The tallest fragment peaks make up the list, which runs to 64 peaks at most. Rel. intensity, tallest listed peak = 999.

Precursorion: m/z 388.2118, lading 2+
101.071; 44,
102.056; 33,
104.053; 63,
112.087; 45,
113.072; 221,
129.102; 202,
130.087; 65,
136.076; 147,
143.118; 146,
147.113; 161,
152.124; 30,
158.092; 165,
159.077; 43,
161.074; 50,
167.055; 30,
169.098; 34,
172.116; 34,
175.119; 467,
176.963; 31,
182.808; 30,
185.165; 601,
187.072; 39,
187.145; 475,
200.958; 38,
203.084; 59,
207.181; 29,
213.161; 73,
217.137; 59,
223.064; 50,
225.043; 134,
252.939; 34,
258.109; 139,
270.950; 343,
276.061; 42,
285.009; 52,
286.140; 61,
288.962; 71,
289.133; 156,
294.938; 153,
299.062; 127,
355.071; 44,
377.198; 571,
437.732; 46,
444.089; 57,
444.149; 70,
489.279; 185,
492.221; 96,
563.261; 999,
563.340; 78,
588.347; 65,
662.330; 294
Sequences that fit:
1. IVADAMR	0.98
Protein: DUF5940 domain-containing protein (HMPREF9195_01244, A0AA87TGM3)
Observed mass: 774.409 Da
Peaks accounted for:
mz,ion
104.053,Imm-M
112.087,Imm-R-NH3
158.092,y1-NH3
159.077,int AD-CO
175.119,y1
185.165,a2
187.072,int AD
203.084,int AM
213.161,b2
258.109,int ADA
286.140,int VAD
289.133,y2-NH3
377.198,y3
492.221,y4
563.261,y5
662.330,y6

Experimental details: Peptides were generated by digestion with trypsin. The instrument used was Q Exactive.